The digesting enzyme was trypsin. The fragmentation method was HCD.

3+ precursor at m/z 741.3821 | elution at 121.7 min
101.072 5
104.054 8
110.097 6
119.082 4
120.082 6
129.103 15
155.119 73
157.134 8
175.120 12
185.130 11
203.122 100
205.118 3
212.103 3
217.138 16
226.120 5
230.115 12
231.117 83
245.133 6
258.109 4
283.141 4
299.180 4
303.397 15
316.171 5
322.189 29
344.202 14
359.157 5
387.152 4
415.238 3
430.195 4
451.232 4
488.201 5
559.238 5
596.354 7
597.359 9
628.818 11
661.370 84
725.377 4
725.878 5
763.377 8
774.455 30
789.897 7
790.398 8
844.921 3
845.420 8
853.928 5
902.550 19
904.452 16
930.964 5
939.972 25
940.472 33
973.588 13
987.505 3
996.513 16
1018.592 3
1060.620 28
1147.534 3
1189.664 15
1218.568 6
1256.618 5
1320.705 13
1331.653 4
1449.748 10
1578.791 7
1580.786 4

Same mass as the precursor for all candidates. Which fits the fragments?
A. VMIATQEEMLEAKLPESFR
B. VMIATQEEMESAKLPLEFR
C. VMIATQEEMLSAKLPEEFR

The answer is B. b and y ions matched to peaks: 15 for A, 22 for B and 18 for C.

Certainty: 99%
Fragment assignments:
Imm-Q: 101.07
Imm-M: 104.05
Imm-F: 120.08
internal IA-28: 157.13
y1: 175.12
internal IA: 185.13
a2: 203.12
internal TQ-18: 212.10
internal MI-28: 217.14
y3^2+: 226.12
internal TQ: 230.12
b2: 231.12
internal MI: 245.13
internal QE: 258.11
internal MIA: 316.17
y2: 322.19
b3: 344.20
internal TQE: 359.16
internal QEE: 387.15
b4: 415.24
internal ATQE: 430.20
y3: 451.23
internal TQEE: 488.20
y5: 661.37
y12^2+: 725.38
y12^2+ isotope: 725.88
y6: 774.46
y13^2+: 789.90
y13^2+ isotope: 790.40
y14-18^2+: 844.92
y14-17^2+: 845.42
y14^2+: 853.93
y7: 902.55
y15^2+: 904.45
y16-18^2+: 930.96
y16^2+: 939.97
y16^2+ isotope: 940.47
y8: 973.59
y17-18^2+: 987.51
y17^2+: 996.51
y9: 1060.62
y10: 1189.66
y11: 1320.71
y12: 1449.75
y13: 1578.79